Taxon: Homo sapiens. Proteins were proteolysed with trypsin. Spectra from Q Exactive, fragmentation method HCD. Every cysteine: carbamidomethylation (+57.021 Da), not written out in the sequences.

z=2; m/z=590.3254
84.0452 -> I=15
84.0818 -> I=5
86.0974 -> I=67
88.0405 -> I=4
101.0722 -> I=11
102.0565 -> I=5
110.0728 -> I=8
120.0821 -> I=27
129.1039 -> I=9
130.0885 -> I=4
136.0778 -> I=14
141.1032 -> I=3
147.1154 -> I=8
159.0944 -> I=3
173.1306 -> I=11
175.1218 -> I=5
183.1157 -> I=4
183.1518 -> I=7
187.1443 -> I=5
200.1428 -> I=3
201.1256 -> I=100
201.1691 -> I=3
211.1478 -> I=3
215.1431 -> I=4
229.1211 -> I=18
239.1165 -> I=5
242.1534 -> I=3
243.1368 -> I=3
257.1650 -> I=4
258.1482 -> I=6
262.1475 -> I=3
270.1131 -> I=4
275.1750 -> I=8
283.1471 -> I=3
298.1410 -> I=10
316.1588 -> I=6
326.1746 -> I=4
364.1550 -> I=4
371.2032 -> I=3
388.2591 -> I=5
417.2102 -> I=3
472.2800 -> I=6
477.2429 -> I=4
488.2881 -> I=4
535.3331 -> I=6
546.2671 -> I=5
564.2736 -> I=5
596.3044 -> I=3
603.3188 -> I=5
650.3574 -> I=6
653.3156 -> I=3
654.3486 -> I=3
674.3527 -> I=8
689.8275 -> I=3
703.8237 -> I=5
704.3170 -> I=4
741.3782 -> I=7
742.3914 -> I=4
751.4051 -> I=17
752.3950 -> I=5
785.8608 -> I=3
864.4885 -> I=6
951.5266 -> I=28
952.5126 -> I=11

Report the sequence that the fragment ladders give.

The precursor appears at m/z 590.3254 with charge 2+; its neutral mass is 1178.636 Da.

y ions in order from the C-terminus, measured from water plus a proton (19.018):
y1 147.1154: +128.0976 = K
y2 275.1750: +128.0596 = Q
y3 388.2591: +113.0841 = L/I
y4 535.3331: +147.0740 = F
y5 650.3574: +115.0243 = D
y6 751.4051: +101.0477 = T
y7 864.4885: +113.0834 = L/I
y8 951.5266: +87.0381 = S
Mass difference, last y ion to MH+: 228.12 = a gap that may be D + L/I, or E + V (this step gives no order)

The b ladder begins at 1.007 (a proton) and is read from the N-terminus:
b2 229.1211: +228.1138 = a gap that may be D + L/I, or E + V (this step gives no order)
b3 316.1588: +87.0377 = S

Sequence with mass gaps: {228.1138}SLTDFLQK. Mass does not tell L from I, so L stands for either.

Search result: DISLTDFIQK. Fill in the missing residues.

228.1138 Da is DI, whose residues add up to 228.111.
The whole peptide comes to 1178.618 Da, against 1178.636 measured.

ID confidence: very high
Matched peaks: 84.0452 immonium Q-NH3 | 84.0818 immonium K-NH3 | 86.0974 immonium L/I | 88.0405 a(1) | 101.0722 immonium Q | 120.0821 immonium F | 129.1039 y(1)-H2O | 130.0885 y(1)-NH3 | 147.1154 y(1) | 187.1443 int. LT-CO | 201.1256 a(2) | 215.1431 int. LT | 229.1211 b(2) | 242.1534 int. IQ | 257.1650 y(2)-H2O | 258.1482 y(2)-NH3 | 275.1750 y(2) | 298.1410 b(3)-H2O | 316.1588 b(3) | 364.1550 int. TDF | 388.2591 y(3) | 477.2429 int. LTDF | 535.3331 y(4) | 650.3574 y(5) | 751.4051 y(6) | 864.4885 y(7) | 951.5266 y(8)